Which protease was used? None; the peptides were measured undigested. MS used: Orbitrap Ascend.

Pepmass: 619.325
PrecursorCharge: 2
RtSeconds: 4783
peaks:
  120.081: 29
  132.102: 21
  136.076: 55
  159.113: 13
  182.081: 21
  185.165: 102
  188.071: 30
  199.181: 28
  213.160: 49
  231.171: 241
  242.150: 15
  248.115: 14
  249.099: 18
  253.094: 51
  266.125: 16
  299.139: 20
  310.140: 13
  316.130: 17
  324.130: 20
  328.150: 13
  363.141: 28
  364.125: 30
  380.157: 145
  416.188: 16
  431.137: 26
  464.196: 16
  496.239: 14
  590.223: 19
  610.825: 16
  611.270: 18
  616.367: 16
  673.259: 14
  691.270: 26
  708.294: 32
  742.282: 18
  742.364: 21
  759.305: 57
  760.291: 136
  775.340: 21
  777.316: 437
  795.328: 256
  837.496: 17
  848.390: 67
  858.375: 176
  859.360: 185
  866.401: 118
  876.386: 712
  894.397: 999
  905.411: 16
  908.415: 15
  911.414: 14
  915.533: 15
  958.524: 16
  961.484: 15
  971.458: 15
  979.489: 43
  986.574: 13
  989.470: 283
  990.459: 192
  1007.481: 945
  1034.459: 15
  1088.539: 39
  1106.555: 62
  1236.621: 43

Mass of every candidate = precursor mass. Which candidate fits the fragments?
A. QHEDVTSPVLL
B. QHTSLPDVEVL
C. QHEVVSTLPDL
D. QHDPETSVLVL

Candidate D, QHDPETSVLVL.

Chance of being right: 99%
Matched peaks: y1 at 132.102, y2 at 231.171, b2 at 266.125, b6 at 708.294, b7 at 795.328, b8 at 894.397, b9 at 1007.481, b10 at 1106.555, y2-H2O at 213.160, b2-H2O at 248.115, b2-NH3 at 249.099, b3-H2O at 363.141, b3-NH3 at 364.125, b5-NH3 at 590.223, b6-NH3 at 691.270, b7-H2O at 777.316, b8-H2O at 876.386, b9-H2O at 989.470, b9-NH3 at 990.459, b10-H2O at 1088.539, a8 at 866.401, a9 at 979.489, internal HD at 253.094, internal PET-H2O at 310.140, internal PET at 328.150